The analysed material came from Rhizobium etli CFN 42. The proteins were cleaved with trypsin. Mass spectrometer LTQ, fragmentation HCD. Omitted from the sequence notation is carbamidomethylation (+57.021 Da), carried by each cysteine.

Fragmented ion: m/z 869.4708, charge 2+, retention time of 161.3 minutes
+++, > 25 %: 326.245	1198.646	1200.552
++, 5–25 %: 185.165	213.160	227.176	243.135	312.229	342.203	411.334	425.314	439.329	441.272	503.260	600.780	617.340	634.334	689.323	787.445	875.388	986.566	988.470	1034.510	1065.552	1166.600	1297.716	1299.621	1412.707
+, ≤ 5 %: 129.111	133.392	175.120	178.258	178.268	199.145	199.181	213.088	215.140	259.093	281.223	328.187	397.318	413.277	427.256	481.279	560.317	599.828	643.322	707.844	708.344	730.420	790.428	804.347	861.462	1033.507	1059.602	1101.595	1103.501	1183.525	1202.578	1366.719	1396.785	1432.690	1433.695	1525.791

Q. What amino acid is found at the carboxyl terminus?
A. R = arginine.

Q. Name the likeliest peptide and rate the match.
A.
1. LVLIVPDIADADEQAR: firm, 99%

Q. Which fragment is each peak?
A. 175.120 (y1) | 185.165 (a2) | 199.181 (internal LI-CO) | 213.088 (internal PD) | 213.160 (b2) | 227.176 (internal LI) | 326.245 (b3) | 411.334 (a4) | 425.314 (internal VLIV) | 439.329 (b4) | 503.260 (y4) | 600.780 (y11 2+) | 689.323 (y6) | 804.347 (y7) | 875.388 (y8) | 988.470 (y9) | 1103.501 (y10) | 1183.525 (y11-NH3) | 1200.552 (y11) | 1299.621 (y12) | 1412.707 (y13) | 1525.791 (y14)

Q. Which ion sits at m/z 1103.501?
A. The ion at m/z 1103.501 is y10, corresponding to the last 10 residues (DIADADEQAR), charge 1+.

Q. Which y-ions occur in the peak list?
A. y1, y4, y6, y7, y8, y9, y10, y11, y12, y13 and y14.

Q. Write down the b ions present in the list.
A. b2, b3 and b4.